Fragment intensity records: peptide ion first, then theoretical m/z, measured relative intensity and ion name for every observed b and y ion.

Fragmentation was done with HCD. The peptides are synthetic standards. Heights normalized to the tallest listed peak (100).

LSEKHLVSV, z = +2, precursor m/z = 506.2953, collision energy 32
118.086 23 y1
201.123 17 b2
205.118 100 y2
298.164 6 b5++
304.187 4 y3
354.706 21 b6++
404.240 15 b7++
447.756 20 b8++
449.753 25 y8++
458.261 4 b4
554.330 8 y5
595.320 38 b5
682.425 7 y6
708.404 47 b6
807.472 47 b7
811.467 16 y7
894.504 3 b8
898.499 28 y8

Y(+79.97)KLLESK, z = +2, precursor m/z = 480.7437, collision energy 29
147.113 27 y1
234.145 100 y2
359.229 12 y6++
363.187 19 y3
372.132 45 b2
476.271 30 y4
485.216 27 b3
589.356 45 y5
598.300 21 b4
717.451 6 y6
727.343 42 b5
814.375 8 b6

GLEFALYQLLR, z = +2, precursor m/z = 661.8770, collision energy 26
171.113 100 b2
175.119 38 y1
288.203 35 y2
300.155 70 b3
346.708 2 y5++
401.287 23 y3
403.250 4 y6++
438.769 2 y7++
447.224 11 b4
512.303 7 y8++
518.261 23 b5
529.346 33 y4
576.824 2 y9++
631.345 9 b6
692.409 66 y5
794.408 2 b7
805.493 51 y6
876.530 48 y7
922.467 1 b8
1023.599 39 y8
1035.551 2 b9
1152.641 9 y9

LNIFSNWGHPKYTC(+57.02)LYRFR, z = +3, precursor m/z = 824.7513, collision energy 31
175.119 9 y1
228.134 100 b2
322.187 3 y2
341.218 17 b3
488.287 1 b4
508.261 2 y7++
575.319 2 b5
589.792 4 y8++
641.352 1 y4
653.840 1 y9++
689.362 2 b6
702.366 40 y10++
770.896 13 y11++
799.406 38 y12++
875.441 1 b7
892.446 23 y13++
914.466 1 y6
932.462 2 b8
949.468 23 y14++
992.984 71 y15++
1015.514 1 y7
1066.518 70 y16++
1123.060 21 y17++
1178.578 2 y8
1180.081 7 y18++
1403.725 5 y10

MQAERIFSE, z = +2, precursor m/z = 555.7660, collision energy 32
148.060 9 y1
235.092 15 y2
260.106 18 b2
308.647 1 b5++
331.143 3 b3
365.189 1 b6++
382.161 2 y3
616.287 8 b5
651.346 7 y5
729.371 7 b6
780.389 13 y6
851.426 100 y7
876.440 11 b7
963.472 9 b8
979.484 20 y8

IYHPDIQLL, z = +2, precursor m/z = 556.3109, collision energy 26
132.102 28 y1
245.186 41 y2
370.192 3 b6++
373.245 2 y3
414.214 17 b3
434.222 49 b7++
490.764 10 b8++
626.293 7 b5
698.408 1 y6
739.377 22 b6
867.436 100 b7
980.520 31 b8